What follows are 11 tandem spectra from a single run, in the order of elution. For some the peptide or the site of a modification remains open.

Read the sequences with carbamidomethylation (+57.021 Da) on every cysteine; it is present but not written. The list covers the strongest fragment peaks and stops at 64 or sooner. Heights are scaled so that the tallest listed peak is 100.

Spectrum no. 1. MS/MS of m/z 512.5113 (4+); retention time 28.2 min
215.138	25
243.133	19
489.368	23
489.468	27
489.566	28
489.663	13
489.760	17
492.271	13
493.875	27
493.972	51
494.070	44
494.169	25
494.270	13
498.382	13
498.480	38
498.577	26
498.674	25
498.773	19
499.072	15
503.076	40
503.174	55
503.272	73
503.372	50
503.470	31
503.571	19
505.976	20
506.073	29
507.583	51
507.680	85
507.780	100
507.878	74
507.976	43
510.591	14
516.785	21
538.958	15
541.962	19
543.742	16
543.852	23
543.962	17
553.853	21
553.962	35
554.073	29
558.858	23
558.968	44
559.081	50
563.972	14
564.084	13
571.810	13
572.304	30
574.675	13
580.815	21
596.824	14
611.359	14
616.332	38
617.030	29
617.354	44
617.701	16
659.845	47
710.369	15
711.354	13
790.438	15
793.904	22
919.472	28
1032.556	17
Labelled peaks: 507.780 = y7-H2O++ | 659.845 = y10++ | 616.332 = y9++ | 572.304 = y8-NH3++ | 919.472 = y6 | 215.138 = a2 | 793.904 = y14-H2O++ | 516.785 = y7++ | 580.815 = y8++ | 243.133 = b2 | 1032.556 = y7 | 710.369 = y11++ | 790.438 = y5 | 571.810 = y8-H2O++
Likeliest peptide: LEEAGGATSAQIEMNKK(+114.04)R, tentative, 50%; LEEAGGATSAQIEMNK(+114.04)KR, tentative, 40%
Localization is not certain.

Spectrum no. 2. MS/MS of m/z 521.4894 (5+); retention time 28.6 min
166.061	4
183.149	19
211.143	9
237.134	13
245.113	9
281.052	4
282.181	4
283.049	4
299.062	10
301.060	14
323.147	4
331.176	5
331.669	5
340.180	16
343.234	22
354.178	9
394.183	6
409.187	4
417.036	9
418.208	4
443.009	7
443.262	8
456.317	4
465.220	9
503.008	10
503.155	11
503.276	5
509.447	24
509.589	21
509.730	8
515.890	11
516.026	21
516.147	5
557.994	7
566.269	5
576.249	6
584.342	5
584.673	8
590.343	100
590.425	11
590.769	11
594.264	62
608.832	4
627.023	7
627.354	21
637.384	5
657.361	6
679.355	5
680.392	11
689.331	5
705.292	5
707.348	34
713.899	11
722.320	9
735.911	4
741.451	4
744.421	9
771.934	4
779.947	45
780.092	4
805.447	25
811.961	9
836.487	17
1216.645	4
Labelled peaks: 590.343 = y15+++ | 594.264 = b6 | 779.947 = y13++ | 707.348 = b7 | 343.234 = y3 | 183.149 = int. PL-CO | 836.487 = y14++ | 680.392 = y11++ | 354.178 = b7++ | 465.220 = b5 | 744.421 = y12++ | 211.143 = int. PL | 557.994 = y14+++ | 394.183 = b4 | 576.249 = b6-H2O | 679.355 = a7 | 689.331 = b7-H2O | 566.269 = a6 | 323.147 = b3 | 456.317 = y4 | 282.181 = int. PLA | 418.208 = b8++ | 735.911 = y12-NH3++
Likeliest peptide: GQHAAEIQPLAQSHATK(+114.04)HKIPVK, tentative, 60%; GQHAAEIQPLAQSHATKHK(+114.04)IPVK, tentative, 40%
Localization is not certain.
Organism: Mus musculus

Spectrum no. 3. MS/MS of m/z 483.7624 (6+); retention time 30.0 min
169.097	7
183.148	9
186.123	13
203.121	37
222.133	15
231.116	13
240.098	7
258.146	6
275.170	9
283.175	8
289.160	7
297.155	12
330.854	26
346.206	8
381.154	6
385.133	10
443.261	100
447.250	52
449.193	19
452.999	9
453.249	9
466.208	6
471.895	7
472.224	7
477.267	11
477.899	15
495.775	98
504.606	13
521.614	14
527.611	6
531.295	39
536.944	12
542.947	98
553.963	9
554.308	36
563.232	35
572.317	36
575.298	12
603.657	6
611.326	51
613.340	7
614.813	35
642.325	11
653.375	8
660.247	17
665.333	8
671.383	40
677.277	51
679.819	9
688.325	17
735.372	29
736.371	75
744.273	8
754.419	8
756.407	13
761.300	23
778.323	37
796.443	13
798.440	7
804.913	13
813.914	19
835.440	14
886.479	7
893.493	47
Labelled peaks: 542.947 = b16+++ | 495.775 = y9++ | 447.250 = y8++ | 611.326 = y5 | 893.493 = y8 | 531.295 = y10++ | 330.854 = y9+++ | 813.914 = b16++ | 504.606 = b15+++ | 804.913 = b16-H2O++ | 796.443 = y7 | 756.407 = b15++ | 575.298 = b17+++ | 283.175 = int. GKP | 653.375 = int. PSRPSK
Likeliest peptide: GTGKPSRPSKPTVAM(+15.99)DPIAPPGKPQNPR, good, 90%
Bonds covered: 8 of 27; Organism: Mus musculus
Probable co-eluting peptide: KAWVSVTNNCNR [z=3] - 289.160 = y2 | 449.193 = y3 | 563.232 = y4 | 572.317 = b5 | 671.383 = b6 | 677.277 = y5 | 778.323 = y6 | 886.479 = b8

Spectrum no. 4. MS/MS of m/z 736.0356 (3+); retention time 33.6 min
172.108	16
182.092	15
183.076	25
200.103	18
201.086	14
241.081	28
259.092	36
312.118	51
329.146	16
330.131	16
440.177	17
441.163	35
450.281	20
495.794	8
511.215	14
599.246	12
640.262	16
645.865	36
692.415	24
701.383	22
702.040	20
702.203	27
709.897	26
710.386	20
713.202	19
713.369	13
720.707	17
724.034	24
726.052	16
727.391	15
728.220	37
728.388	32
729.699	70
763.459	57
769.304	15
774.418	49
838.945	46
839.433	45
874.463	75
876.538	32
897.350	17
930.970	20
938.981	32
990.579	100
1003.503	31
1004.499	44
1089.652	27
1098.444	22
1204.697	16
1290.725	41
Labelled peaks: nothing assigned
Likeliest peptide: unidentified

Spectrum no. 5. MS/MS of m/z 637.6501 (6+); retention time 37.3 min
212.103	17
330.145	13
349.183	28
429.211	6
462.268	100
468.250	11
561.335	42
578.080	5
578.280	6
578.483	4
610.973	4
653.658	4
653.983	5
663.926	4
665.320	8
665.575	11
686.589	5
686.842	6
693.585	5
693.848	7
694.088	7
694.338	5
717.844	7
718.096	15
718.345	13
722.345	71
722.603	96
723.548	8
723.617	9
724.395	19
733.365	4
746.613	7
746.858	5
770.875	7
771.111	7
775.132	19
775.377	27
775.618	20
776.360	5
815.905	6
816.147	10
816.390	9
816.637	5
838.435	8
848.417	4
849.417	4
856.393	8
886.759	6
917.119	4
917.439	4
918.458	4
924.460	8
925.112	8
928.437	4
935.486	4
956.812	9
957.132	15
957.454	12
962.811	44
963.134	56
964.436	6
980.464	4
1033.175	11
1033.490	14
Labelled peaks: 462.268 = y4 | 962.811 = b26+++ | 561.335 = y5 | 349.183 = y3 | 724.395 = y6 | 1033.490 = y9-NH3 | 468.250 = y8++ | 1033.175 = b28+++ | 838.435 = y7 | 856.393 = b8 | 924.460 = b25+++ | 886.759 = b24+++ | 653.658 = b17+++ | 733.365 = b13++ | 918.458 = y8-NH3 | 935.486 = y8 | 848.417 = b23+++
Likeliest peptide: HGGYKPTDKHKTDLNHENLKGGDDLDPNYVLSSR, good, 90%
Bonds covered: 12 of 33; Organism: Mus musculus

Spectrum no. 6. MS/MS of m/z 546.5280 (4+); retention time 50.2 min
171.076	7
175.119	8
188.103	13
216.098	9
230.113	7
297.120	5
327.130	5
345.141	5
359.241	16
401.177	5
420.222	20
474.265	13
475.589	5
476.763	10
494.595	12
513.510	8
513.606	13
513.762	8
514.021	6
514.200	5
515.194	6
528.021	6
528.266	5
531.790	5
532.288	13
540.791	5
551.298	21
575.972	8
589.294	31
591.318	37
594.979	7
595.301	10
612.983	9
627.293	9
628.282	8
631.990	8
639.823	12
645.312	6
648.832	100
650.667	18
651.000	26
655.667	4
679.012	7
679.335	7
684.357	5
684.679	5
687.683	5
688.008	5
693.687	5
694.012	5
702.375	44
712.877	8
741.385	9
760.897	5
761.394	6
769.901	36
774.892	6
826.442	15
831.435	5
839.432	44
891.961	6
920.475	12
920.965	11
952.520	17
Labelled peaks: 648.832 = y11++ | 839.432 = y7 | 702.375 = y6 | 591.318 = y10++ | 769.901 = y12++ | 589.294 = y5 | 551.298 = y13+++ | 420.222 = y7++ | 952.520 = y8 | 359.241 = y3 | 826.442 = y13++ | 513.606 = y12+++ | 532.288 = y9-NH3++ | 474.265 = y4 | 188.103 = a2 | 920.475 = y15++ | 639.823 = y11-H2O++ | 476.763 = y8++ | 216.098 = b2 | 627.293 = b6-H2O | 628.282 = b6-NH3 | 175.119 = y1 | 594.979 = y14+++ | 230.113 = int. TQ | 515.194 = b5-NH3 | 891.961 = y14++ | 645.312 = b6 | 761.394 = y12-NH3++ | 540.791 = y9++ | 401.177 = b4 | 327.130 = b3-NH3 | 514.200 = b5-H2O | 345.141 = int. DTQ | 684.357 = y6-H2O | 760.897 = y12-H2O++ | 531.790 = y9-H2O++
Likeliest peptide: NTQGMLK(+114.04)DTQLHLDDALR, firm, 99%
Bonds covered: 15 of 17; Organism: Mus musculus

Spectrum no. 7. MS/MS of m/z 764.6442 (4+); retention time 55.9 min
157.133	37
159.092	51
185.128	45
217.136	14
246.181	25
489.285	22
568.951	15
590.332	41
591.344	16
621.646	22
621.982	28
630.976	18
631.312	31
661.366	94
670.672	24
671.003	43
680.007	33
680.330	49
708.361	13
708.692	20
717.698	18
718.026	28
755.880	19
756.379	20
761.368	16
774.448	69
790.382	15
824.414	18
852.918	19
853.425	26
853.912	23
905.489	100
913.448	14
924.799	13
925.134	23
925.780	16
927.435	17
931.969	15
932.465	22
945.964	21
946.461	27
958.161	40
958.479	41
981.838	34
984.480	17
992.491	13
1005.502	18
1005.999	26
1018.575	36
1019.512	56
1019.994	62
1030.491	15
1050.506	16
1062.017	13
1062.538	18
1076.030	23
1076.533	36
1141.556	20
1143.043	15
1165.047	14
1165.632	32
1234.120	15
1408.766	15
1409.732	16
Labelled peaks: 905.489 = y8 | 661.366 = y6 | 774.448 = y7 | 1019.512 = b17++ | 159.092 = imm W | 185.128 = b2 | 590.332 = y5 | 157.133 = a2 | 1076.533 = b18++ isotope | 1018.575 = y9 | 680.007 = b17+++ | 1165.632 = y10 | 631.312 = b16+++ isotope | 718.026 = b18+++ isotope | 946.461 = b16++ isotope | 853.425 = b15++ isotope | 246.181 = y2 | 925.134 = y23+++ isotope | 1076.030 = b18++ | 489.285 = y4 | 945.964 = b16++ | 756.379 = b13++ isotope | 1141.556 = b19++ | 852.918 = b15++ | 755.880 = b13++ | 630.976 = b16+++ | 824.414 = b14++ | 717.698 = b18+++ | 761.368 = b19+++ | 1408.766 = y12 | 568.951 = b15+++ | 924.799 = y23+++
Likeliest peptide: IAVGIHHAHHHYHHGWFIMIATGWVK, firm, 99%
Bonds covered: 13 of 25; Organism: Mus musculus

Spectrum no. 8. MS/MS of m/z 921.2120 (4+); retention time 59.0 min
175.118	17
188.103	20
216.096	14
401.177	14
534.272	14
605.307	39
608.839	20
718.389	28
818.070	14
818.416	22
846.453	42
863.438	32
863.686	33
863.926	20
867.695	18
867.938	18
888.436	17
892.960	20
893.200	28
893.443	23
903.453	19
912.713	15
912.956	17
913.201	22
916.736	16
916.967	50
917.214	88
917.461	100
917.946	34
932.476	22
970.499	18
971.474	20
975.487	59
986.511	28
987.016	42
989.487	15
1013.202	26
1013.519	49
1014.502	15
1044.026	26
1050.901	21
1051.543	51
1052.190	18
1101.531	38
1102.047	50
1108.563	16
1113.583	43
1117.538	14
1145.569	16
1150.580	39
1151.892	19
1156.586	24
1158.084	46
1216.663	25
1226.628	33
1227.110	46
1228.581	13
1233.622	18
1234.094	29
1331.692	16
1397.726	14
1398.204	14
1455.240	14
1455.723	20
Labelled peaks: 917.461 = precursor-NH3++++ 2nd isotope | 917.214 = precursor-NH3++++ isotope | 975.487 = y8 | 916.967 = precursor-NH3++++ | 1158.084 = y20++ | 1113.583 = y29+++ | 846.453 = y7 | 987.016 = y17++ isotope | 605.307 = y5 | 1101.531 = y19++ | 1226.628 = y21++ | 718.389 = y6 | 986.511 = y17++ | 1044.026 = y18++ | 1013.202 = y26+++ | 1216.663 = y10 | 608.839 = y10++ | 971.474 = b9-H2O | 188.103 = a2 | 970.499 = y25+++ | 175.118 = y1 | 888.436 = b8 | 1331.692 = y11 | 989.487 = b9 | 818.070 = y21+++ | 1455.240 = y25++ | 216.096 = b2 | 534.272 = y4 | 1117.538 = b10 | 401.177 = b4 | 1397.726 = y24++
Likeliest peptide: NTQGMLKDTQLHLDDALRGQDDLKEQLAMVER, firm, 99%
Bonds covered: 21 of 31; Organism: Mus musculus

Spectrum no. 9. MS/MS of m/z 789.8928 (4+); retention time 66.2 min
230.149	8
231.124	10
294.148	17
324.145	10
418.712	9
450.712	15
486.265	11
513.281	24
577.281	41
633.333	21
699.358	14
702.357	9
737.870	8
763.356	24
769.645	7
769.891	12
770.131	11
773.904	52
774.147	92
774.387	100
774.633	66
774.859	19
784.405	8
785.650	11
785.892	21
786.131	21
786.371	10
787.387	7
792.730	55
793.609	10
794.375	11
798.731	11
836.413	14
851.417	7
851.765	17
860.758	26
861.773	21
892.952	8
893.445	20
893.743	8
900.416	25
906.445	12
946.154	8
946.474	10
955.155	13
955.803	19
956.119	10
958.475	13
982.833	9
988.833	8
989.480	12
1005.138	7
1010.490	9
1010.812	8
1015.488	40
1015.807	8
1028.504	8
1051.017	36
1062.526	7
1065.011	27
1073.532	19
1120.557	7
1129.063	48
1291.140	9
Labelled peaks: 1129.063 = b18++ | 577.281 = y4 | 1015.488 = b16++ | 1065.011 = b17++ | 860.758 = b20+++ | 900.416 = y6 | 513.281 = y4-CH4SO | 763.356 = y5 | 633.333 = b5 | 294.148 = y2 | 450.712 = y6++ | 836.413 = y6-CH4SO | 699.358 = y5-CH4SO | 958.475 = b15++ | 955.155 = b22+++ | 906.445 = b7 | 486.265 = b4 | 798.731 = b19+++ | 418.712 = y6-CH4SO++ | 1028.504 = y7 | 892.952 = b14++ | 230.149 = y2-CH4SO | 787.387 = y12-NH3++ | 1120.557 = b18-NH3++
Likeliest peptide: RESIFCIQYNVRAFMNVKHWPWM(+15.99)K, good, 90%
Bonds covered: 11 of 23

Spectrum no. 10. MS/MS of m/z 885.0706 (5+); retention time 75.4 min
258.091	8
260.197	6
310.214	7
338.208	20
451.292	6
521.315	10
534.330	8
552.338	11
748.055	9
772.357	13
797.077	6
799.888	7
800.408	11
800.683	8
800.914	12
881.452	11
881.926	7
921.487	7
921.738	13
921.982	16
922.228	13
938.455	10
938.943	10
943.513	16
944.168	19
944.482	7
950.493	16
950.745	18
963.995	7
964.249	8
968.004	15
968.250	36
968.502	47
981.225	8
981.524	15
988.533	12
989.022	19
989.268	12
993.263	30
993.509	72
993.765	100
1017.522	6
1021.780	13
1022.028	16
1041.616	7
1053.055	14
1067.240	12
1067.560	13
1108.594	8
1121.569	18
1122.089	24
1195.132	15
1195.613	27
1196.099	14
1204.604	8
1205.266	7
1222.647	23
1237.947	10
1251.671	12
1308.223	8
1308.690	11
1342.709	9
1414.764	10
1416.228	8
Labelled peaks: 1195.613 = y20++ | 1122.089 = y19++ | 1222.647 = b11 | 338.208 = b3 | 989.022 = y17++ | 981.524 = y26+++ | 1067.240 = y28+++ | 1308.690 = y22++ | 552.338 = b5 | 881.452 = precursor-H2O^5 | 521.315 = y9++ | 1342.709 = y12 | 1108.594 = b10 | 534.330 = b5-H2O | 1041.616 = y9 | 310.214 = a3 | 451.292 = b4 | 260.197 = y2
Likeliest peptide: (-17.03)-QLLLTADDRVNPCIGGVILFHETLYEKADDGRPFPQVIK, good, 90%
Bonds covered: 13 of 38; Organism: Mus musculus

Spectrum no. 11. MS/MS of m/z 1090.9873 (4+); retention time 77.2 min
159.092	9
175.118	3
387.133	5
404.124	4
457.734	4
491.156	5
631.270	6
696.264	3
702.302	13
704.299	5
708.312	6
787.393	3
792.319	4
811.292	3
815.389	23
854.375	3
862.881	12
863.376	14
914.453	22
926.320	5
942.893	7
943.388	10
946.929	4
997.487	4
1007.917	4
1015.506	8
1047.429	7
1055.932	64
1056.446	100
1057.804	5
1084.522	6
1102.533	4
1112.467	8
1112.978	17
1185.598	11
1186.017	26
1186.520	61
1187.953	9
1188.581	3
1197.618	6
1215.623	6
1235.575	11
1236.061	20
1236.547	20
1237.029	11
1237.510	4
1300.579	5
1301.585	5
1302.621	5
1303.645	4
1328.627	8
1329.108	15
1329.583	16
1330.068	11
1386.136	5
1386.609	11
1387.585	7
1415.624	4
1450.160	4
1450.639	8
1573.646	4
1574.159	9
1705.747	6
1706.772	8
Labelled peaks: 1055.932 = y16++ | 1186.520 = y18++ isotope | 1186.017 = y18++ | 815.389 = b7 | 914.453 = b8 | 1112.978 = y17++ isotope | 863.376 = y13++ isotope | 702.302 = b6 | 862.881 = y13++ | 943.388 = y14++ isotope | 1574.159 = y25++ isotope | 159.092 = imm W | 1112.467 = y17++ | 1015.506 = b9 | 942.893 = y14++ | 1047.429 = y16-NH3++ | 1084.522 = b10-H2O | 1705.747 = b16 | 1197.618 = b11-H2O | 631.270 = b5 | 1215.623 = b11 | 708.312 = y10++ | 1301.585 = y9 isotope | 1300.579 = y9 | 387.133 = int. PEC | 704.299 = y16+++ | 997.487 = b9-H2O | 404.124 = int. CGAD | 1415.624 = y10 | 457.734 = b8++ | 1450.160 = y23++ | 1573.646 = y25++ | 1102.533 = b10 | 696.264 = int. PECPPD | 787.393 = a7 | 854.375 = y13-NH3++ | 175.118 = y1
Likeliest peptide: HCGYLALVTSLSCGADWVFIPECPPDDDWEEHLCRR, good, 90%
Bonds covered: 17 of 35; Organism: Mus musculus

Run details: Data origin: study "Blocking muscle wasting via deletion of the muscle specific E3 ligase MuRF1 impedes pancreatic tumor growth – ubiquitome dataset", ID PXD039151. The sample material stems from Mus musculus. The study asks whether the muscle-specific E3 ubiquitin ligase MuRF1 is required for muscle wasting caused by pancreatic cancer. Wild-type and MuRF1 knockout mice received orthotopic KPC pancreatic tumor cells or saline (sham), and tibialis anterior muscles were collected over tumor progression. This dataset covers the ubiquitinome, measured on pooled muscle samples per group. Tibialis anterior muscles pooled per group (3-6 mice), proteins extracted and trypsin digested, diGly (K-ε-GG) peptides enriched with the PTMScan Ubiquitin Remnant Motif kit, LC-MS/MS on Orbitrap Fusion Lumos. Conditions of this sample: material: tibialis anterior muscle (pooled); extract: diGly (K-ε-GG) ubiquitin remnant peptide enrichment. The protein sample was treated with trypsin for digestion. Instrument and fragmentation method: Orbitrap Fusion Lumos, HCD.